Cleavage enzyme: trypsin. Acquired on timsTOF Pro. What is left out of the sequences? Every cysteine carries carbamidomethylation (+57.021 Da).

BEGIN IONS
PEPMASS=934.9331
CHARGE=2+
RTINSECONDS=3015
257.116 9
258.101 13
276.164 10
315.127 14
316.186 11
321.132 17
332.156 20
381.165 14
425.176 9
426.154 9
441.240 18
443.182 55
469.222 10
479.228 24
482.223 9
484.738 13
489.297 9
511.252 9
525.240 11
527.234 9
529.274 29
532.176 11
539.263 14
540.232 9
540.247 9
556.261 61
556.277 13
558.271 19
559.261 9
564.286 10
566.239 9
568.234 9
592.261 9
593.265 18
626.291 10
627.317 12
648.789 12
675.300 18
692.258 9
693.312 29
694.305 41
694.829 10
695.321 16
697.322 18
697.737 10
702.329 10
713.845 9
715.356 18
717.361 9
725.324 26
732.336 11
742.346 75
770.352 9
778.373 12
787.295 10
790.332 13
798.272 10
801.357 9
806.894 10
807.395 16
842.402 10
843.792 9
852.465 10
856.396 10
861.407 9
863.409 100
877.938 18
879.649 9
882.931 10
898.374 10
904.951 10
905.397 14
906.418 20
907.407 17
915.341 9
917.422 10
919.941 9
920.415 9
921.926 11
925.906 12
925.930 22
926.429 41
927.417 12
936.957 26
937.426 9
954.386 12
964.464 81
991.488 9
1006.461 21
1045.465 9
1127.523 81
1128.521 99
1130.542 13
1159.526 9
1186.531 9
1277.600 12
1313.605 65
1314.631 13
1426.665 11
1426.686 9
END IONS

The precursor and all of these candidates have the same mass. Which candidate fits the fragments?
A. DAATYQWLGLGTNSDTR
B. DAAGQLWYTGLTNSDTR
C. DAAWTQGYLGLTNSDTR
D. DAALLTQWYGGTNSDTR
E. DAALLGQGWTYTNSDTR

Pick B, DAAGQLWYTGLTNSDTR. b and y ion matches: 6 for A, 16 for B, 6 for C, 4 for D and 5 for E.

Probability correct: 99%
Assignments:
ion	m/z
y2 +TR	276.16
y5 +NSD	592.26
y6 +T	693.31
y8 +GL	863.41
y9 +T	964.46
y10 +Y	1127.52
y11 +W	1313.61
y12 +L	1426.69
y12^2	713.85
b3 +DAA	258.10
b4 +G	315.13
b5 +Q	443.18
b6 +L	556.28
b7 +W	742.35
b8 +Y	905.40
b9 +T	1006.46
b12 +GLT	1277.60
y6-H2O	675.30
y11-NH3^2	648.79
b5-H2O	425.18
b5-NH3	426.15
b7-NH3	725.32
b10-H2O	1045.47
b11-NH3	1159.53
p-H2O^2	925.93
p-NH3^2	926.43
y10 M+1	1128.52